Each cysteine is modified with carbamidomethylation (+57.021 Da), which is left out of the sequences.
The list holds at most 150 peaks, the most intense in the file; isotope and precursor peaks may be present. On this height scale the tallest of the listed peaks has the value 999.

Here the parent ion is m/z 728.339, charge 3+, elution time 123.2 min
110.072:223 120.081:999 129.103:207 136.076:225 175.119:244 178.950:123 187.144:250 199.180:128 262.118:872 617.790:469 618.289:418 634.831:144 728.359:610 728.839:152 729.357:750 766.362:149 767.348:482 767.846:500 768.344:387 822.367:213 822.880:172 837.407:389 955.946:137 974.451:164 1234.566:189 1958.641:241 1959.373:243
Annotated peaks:
110.07 immonium H
120.08 immonium F
136.08 immonium Y
175.12 y1
262.12 b2
617.79 y9^2+
618.29 y9^2+ M+1
766.36 y5
767.35 y12^2+
767.85 y12^2+ M+1
768.34 y12^2+ M+2
822.37 y13-18^2+
837.41 y6
974.45 y7
1234.57 y9
Peptide candidates: {"FNFLQPSDPYHAYYQHR": "90%"}
PTMs: none | Calculated monoisotopic mass: 2182.0021 Da | Intensity explained: 65% | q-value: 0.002 | Source protein: Splicing factor 3A subunit 1 (SHCRBa_261_O20_F_270, A0A059Q077) | Neutral mass: 2181.995 Da | Residues whose order the peaks leave open: F1-N2, F3-Q5, P6-D8, P9-Y10, Y13-H16

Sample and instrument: Protein cleavage by trypsin. Instrument: Q Exactive.